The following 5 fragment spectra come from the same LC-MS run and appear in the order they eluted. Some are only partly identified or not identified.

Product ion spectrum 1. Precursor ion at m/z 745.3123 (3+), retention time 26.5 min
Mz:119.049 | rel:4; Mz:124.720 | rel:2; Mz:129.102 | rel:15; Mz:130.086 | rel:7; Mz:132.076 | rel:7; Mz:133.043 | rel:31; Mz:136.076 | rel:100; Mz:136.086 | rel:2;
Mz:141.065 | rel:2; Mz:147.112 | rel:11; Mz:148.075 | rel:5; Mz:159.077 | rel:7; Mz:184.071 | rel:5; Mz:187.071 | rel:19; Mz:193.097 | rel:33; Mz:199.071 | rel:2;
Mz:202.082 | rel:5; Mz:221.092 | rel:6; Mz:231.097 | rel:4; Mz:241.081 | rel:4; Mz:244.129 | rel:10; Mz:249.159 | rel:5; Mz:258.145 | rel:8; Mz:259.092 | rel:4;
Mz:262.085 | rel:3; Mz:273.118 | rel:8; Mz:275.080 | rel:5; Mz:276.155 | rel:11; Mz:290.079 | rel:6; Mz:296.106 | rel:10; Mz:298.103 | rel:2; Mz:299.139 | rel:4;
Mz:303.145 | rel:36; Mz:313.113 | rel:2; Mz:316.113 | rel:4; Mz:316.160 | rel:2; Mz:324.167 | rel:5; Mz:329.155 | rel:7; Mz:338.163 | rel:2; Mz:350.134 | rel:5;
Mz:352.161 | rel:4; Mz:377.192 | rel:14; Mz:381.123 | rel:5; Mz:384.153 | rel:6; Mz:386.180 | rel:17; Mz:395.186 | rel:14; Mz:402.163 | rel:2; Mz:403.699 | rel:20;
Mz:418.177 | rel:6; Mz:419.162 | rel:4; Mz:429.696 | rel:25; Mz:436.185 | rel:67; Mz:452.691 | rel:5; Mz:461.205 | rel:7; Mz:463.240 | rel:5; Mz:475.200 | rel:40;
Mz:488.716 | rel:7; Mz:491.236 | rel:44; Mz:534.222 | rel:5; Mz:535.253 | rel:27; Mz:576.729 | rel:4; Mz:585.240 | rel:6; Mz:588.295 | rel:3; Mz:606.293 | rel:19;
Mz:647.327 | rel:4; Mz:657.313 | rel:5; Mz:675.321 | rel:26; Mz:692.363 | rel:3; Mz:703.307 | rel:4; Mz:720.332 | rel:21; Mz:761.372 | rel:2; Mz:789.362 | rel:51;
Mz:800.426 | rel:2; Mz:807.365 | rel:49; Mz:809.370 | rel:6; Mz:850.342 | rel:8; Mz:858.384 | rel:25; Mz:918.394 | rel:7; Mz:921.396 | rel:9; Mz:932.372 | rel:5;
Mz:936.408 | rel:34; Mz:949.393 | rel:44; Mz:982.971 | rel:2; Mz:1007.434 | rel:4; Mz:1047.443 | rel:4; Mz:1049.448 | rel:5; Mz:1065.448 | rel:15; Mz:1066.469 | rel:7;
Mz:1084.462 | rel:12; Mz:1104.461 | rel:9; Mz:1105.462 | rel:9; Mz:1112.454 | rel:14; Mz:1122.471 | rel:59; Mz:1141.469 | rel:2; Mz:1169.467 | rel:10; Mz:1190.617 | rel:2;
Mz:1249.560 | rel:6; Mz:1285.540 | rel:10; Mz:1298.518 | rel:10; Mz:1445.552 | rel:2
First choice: [Carbamidomethyl]-YRNPSNC[Carbamidomethyl]YGEESNAVC[Carbamidomethyl]EK
How sure: fairly high, 90%
Mods: carbamidomethylation on the N-terminus, carbamidomethylation on C7 and carbamidomethylation on C16
Calculated mass: 2232.9164 Da
Neutral mass: 2232.915 Da
Fragment ions: {"imm(Y)": 136.076, "y3": 436.185, "y10": 1122.471, "b6": 789.362, "y7": 807.365, "b3": 491.236, "b7": 949.393, "b7 2+": 475.200, "y8": 936.408, "a1": 193.097, "imm(C(cam))": 133.043, "y4": 535.253, "b5": 675.321, "y6": 720.332, "y5": 606.293, "internal GE": 187.071, "b6-H2O 2+": 386.180, "y1-H2O": 129.102, "y9": 1065.448, "b2": 377.192, "b8": 1112.454, "b6 2+": 395.186, "a8": 1084.462, "y2": 276.155, "y1": 147.112, "b9": 1169.467, "b10": 1298.518, "y11": 1285.540, "y10-H2O isotope": 1105.462, "a7": 921.396, "y10-H2O": 1104.461, "b14 2+": 850.342, "y2-H2O": 258.145, "internal SNA": 273.118, "y8-H2O": 918.394, "b5-H2O 2+": 329.155, "internal GE-CO": 159.077, "y1-NH3": 130.086, "b9 2+": 585.240, "y3-H2O": 418.177, "b1": 221.092, "internal C[Carbamidomethyl]E": 290.079, "b7-NH3": 932.372, "b5-H2O": 657.313, "a3": 463.240, "internal YGE": 350.134, "internal NC[Carbamidomethyl]": 275.080, "internal SN": 202.082, "internal SN-H2O": 184.071, "internal C[Carbamidomethyl]YG": 381.123, "internal GEE": 316.113, "y6-NH3 2+": 352.161, "internal EE-H2O": 241.081, "internal EE": 259.092, "y9-H2O": 1047.443, "y3-NH3": 419.162, "a5": 647.327, "internal EE-CO": 231.097, "y6-NH3": 703.307, "b9-NH3 2+": 576.729, "internal C[Carbamidomethyl]E-CO": 262.085, "y12": 1445.552, "a6": 761.372, "internal ESNA": 402.163, "internal GEE-H2O": 298.103, "b5 2+": 338.163}

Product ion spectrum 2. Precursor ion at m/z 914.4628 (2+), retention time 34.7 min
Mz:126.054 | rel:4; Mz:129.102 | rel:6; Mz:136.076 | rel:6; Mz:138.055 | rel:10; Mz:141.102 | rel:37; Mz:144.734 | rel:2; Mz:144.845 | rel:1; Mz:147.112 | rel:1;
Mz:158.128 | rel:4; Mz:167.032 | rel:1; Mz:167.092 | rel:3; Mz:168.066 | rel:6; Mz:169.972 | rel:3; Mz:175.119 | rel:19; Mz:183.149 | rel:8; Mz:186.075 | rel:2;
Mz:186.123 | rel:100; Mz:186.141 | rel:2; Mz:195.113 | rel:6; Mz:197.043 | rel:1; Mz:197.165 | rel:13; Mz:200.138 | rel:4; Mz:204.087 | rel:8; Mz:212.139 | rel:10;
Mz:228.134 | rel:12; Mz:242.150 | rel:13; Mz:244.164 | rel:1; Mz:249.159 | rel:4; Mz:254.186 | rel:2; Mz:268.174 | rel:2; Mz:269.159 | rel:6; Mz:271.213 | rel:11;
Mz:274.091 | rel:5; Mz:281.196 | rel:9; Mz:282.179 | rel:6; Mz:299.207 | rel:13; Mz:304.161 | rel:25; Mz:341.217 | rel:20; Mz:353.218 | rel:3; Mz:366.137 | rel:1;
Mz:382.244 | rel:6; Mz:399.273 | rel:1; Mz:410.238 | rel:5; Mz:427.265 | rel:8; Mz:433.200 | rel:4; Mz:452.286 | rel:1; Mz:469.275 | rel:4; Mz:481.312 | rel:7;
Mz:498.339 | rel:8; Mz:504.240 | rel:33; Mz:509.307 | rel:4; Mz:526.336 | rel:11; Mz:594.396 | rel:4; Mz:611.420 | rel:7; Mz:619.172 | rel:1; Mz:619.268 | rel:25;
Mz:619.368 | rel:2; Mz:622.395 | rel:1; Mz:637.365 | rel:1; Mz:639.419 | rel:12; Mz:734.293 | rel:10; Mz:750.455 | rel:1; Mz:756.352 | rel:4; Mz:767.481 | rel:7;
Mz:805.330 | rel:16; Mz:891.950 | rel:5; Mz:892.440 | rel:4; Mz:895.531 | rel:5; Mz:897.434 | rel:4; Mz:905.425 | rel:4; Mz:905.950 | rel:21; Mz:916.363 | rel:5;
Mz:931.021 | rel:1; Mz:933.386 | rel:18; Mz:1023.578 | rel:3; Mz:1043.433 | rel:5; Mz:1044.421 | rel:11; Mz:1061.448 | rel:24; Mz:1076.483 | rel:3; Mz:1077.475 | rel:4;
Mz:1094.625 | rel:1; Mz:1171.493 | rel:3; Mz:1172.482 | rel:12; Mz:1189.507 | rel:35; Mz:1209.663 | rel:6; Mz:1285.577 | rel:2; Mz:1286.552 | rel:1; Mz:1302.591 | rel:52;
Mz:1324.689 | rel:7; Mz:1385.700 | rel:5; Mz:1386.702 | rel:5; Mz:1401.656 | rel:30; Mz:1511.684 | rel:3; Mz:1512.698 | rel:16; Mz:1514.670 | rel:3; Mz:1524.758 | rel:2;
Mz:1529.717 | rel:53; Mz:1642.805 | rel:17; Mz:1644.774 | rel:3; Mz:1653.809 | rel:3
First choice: [Carbamidomethyl]-KIQVLQQQADDAEER
How sure: fairly high, 85%
Close rivals: K[Carbamidomethyl]IQVLQQQADDAEER [very low, 5%]
Positional isomers that this scan does not fully resolve.
Mods: carbamidomethylation on the N-terminus
Calculated mass: 1826.9123 Da
Neutral mass: 1826.911 Da
Fragment ions, taking the likeliest candidate: {"b1": 186.123, "y13": 1529.717, "y11": 1302.591, "y10": 1189.507, "y4": 504.240, "y12": 1401.656, "y2": 304.161, "y5": 619.268, "y9": 1061.448, "precursor-NH3 2+": 905.950, "internal IQV": 341.217, "y1": 175.119, "y8": 933.386, "y14": 1642.805, "y13-NH3": 1512.698, "y7": 805.330, "internal IQ": 242.150, "b2": 299.207, "y10-NH3": 1172.482, "internal QV": 228.134, "b5": 639.419, "a2": 271.213, "b4": 526.336, "y9-NH3": 1044.421, "y6": 734.293, "b2-H2O": 281.196, "b3": 427.265, "a4": 498.339, "b11": 1324.689, "b6": 767.481, "a5": 611.420, "b2-NH3": 282.179, "b10": 1209.663, "b7": 895.531, "b3-NH3": 410.238, "y8-NH3": 916.363, "y9-H2O": 1043.433, "internal QV-CO": 200.138, "b4-NH3": 509.307, "y3": 433.200, "internal QVLQ": 469.275, "y13-H2O 2+": 756.352, "a1": 158.128, "b8": 1023.578, "y10-H2O": 1171.493, "b14": 1653.809, "y11-NH3": 1285.577, "b13": 1524.758, "a3": 399.273, "b6-NH3": 750.455, "b5-NH3": 622.395, "b9": 1094.625}

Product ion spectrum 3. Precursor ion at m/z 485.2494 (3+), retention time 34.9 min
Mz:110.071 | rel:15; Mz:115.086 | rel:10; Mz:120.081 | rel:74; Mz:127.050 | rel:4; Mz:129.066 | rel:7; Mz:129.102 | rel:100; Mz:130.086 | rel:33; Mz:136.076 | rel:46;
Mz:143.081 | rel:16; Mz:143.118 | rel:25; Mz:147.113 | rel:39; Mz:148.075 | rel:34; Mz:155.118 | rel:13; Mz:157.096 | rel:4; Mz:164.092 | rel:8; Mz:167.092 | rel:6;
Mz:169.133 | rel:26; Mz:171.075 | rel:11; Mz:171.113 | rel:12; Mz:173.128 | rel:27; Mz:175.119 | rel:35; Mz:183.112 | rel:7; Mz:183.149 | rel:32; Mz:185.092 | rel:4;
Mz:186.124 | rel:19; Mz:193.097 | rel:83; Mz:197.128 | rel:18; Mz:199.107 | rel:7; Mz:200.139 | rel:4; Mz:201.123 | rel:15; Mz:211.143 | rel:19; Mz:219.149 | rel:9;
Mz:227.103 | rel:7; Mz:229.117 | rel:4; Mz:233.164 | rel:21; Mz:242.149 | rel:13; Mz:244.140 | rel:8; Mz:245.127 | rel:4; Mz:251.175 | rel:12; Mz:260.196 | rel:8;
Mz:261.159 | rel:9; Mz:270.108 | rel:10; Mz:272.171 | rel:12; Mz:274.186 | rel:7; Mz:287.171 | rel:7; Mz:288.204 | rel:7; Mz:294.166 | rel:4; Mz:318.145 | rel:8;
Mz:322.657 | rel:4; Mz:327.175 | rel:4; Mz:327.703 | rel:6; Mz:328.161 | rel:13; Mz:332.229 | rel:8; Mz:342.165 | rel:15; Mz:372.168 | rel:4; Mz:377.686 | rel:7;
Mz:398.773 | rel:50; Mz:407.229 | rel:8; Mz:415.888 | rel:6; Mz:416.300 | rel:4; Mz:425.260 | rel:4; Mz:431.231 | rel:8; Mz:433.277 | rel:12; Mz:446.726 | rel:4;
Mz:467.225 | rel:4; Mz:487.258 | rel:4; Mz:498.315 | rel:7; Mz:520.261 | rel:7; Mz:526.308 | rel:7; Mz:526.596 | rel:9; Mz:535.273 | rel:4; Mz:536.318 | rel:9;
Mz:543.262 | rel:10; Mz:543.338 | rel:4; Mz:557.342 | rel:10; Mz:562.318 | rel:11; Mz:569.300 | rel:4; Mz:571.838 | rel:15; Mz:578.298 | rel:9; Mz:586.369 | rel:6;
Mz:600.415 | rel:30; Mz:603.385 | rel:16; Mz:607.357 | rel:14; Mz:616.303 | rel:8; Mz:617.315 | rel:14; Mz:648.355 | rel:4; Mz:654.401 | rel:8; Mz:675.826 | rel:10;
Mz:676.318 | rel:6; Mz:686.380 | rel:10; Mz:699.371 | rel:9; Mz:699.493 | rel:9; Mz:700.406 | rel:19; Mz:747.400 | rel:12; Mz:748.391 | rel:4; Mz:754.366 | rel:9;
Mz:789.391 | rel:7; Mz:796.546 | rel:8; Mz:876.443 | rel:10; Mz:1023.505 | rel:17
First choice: [Carbamidomethyl]-YPLFEGQETGKK
How sure: medium, 70%
Neutral mass: 1452.726 Da
Fragment ions: {"y1-H2O": 129.102, "a1": 193.097, "imm(F)": 120.081, "imm(Y)": 136.076, "y1": 147.113, "y1-NH3": 130.086, "y9": 1023.505, "y7": 747.400, "y4": 433.277, "y5": 562.318, "y8": 876.443, "b4": 578.298, "y3": 332.229, "b3": 431.231, "b2": 318.145, "internal TGK": 287.171, "internal PLFE": 487.258}

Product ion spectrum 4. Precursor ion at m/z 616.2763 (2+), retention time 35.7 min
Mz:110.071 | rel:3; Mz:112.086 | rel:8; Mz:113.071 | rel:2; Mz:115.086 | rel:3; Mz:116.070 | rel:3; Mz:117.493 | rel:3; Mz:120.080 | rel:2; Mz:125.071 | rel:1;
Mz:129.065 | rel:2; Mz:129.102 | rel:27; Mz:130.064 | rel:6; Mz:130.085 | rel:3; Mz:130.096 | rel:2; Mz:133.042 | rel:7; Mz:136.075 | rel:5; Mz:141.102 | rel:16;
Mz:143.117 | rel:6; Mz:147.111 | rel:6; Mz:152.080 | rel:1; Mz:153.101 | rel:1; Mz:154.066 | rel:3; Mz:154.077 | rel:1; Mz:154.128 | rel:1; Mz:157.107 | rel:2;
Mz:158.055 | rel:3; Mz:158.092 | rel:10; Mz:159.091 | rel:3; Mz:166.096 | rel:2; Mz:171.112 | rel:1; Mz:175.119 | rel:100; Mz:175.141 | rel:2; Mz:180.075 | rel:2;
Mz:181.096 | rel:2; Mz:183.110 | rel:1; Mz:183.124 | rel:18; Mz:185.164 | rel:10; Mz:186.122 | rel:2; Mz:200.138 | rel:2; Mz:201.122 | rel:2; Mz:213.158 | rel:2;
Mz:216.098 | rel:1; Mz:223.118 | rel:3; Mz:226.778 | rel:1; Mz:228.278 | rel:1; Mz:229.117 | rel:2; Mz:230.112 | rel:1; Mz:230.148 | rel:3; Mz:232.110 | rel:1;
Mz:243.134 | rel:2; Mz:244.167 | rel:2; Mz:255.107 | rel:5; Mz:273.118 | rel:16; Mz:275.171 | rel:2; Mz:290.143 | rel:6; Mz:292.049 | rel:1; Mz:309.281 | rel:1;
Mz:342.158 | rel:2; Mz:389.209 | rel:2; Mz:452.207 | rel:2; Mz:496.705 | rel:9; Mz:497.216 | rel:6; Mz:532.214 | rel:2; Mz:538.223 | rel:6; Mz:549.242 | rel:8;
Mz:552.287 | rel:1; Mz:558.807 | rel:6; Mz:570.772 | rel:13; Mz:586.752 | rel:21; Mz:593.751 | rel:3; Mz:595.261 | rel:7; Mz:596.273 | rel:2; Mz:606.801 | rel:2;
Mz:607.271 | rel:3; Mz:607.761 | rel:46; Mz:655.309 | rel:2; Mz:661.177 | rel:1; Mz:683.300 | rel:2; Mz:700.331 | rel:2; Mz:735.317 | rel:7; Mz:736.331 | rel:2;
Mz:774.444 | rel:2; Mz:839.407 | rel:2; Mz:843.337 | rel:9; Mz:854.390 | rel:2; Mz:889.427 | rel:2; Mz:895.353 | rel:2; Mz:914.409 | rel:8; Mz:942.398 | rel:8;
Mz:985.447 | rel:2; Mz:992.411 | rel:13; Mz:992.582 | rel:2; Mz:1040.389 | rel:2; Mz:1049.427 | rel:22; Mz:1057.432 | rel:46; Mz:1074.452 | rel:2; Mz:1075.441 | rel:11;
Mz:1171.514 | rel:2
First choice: [Delta:H(2)C(2)]-RGPC[Carbamidomethyl]WC[Carbamidomethyl]VDR
How sure: medium, 80%
Neutral mass: 1230.538 Da
Fragment ions: {"y1": 175.119, "b8": 1057.432, "precursor-NH3 2+": 607.761, "y8": 1049.427, "b1": 183.124, "y2-NH3": 273.118, "y7": 992.411, "y1-NH3": 158.092, "b6": 843.337, "y7 2+": 496.705, "b7": 942.398, "y4": 549.242, "imm(R-NH3)": 112.086, "a7": 914.409, "y5": 735.317, "imm(C(cam))": 133.042, "y2": 290.143, "imm(W)": 159.091, "b2-NH3": 223.118, "precursor-H2O 2+": 607.271, "y1-H2O": 157.107, "b5": 683.300, "y6": 895.353, "y4-NH3": 532.214, "a5": 655.309, "b8-NH3": 1040.389, "y3": 389.209, "b5 2+": 342.158}

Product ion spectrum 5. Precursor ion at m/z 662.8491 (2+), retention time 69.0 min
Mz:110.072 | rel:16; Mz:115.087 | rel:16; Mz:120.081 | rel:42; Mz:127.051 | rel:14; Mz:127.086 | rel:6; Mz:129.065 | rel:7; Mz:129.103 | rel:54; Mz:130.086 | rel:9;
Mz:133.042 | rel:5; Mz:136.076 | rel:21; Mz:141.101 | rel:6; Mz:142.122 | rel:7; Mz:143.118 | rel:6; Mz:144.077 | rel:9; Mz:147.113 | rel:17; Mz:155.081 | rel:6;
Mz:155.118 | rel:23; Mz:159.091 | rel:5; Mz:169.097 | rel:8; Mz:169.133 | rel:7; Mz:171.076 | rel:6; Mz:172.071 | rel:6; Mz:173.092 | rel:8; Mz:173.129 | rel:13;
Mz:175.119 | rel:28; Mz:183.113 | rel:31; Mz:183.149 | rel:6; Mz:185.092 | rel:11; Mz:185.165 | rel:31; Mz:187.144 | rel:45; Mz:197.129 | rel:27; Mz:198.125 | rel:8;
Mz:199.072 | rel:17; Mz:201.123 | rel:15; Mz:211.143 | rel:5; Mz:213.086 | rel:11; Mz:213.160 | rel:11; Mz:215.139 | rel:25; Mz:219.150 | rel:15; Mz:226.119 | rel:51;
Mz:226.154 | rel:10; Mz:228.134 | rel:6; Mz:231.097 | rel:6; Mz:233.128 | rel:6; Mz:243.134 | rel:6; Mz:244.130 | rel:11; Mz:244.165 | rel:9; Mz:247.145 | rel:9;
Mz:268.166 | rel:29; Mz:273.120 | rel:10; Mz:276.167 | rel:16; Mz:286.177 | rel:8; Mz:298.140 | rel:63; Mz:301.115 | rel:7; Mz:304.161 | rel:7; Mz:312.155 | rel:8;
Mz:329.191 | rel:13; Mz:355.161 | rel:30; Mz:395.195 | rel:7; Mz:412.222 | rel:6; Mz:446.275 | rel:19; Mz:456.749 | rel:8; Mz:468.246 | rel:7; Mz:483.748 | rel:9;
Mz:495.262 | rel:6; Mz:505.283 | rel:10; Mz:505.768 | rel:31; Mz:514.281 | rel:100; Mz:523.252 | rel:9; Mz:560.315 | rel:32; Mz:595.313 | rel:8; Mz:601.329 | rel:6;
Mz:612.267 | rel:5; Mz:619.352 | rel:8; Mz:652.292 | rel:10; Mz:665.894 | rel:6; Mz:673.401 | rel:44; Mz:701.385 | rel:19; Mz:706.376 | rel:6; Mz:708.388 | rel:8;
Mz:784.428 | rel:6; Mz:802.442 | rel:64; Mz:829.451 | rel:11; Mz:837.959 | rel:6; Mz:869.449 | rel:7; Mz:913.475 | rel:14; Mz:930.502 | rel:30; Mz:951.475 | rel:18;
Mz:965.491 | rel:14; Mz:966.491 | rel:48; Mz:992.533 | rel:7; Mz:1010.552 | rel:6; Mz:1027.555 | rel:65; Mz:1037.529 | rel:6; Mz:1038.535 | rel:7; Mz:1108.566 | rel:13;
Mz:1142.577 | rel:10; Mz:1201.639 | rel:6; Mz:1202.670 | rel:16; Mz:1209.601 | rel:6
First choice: [Delta:H(2)C(2)]-VGDPQELNGITR
How sure: fairly high, 90%
Mods: an acetaldehyde adduct on the N-terminus
Calculated mass: 1323.6783 Da
Neutral mass: 1323.684 Da
Fragment ions: {"y9 2+": 514.281, "y9": 1027.555, "y7": 802.442, "b3": 298.140, "y6": 673.401, "y5": 560.315, "y9-NH3 2+": 505.768, "b2": 183.113, "internal PQE": 355.161, "y8": 930.502, "y1": 175.119, "a2": 155.118, "y4": 446.275, "y2": 276.167, "y8-NH3": 913.475, "b6": 652.292, "y10": 1142.577, "b5": 523.252, "y8-H2O 2+": 456.749, "internal PQEL": 468.246, "b4": 395.195, "y7-H2O": 784.428}

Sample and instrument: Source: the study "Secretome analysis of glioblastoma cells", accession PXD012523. The specimen is from Homo sapiens. Sample conditions: strain: LN308 glioblastoma cell line; material: conditioned medium (secretome); medium: serum-free DMEM; extract: ethanol-precipitated proteins, tryptic digest. Protease used: trypsin. Spectra were recorded on Q Exactive using HCD fragmentation.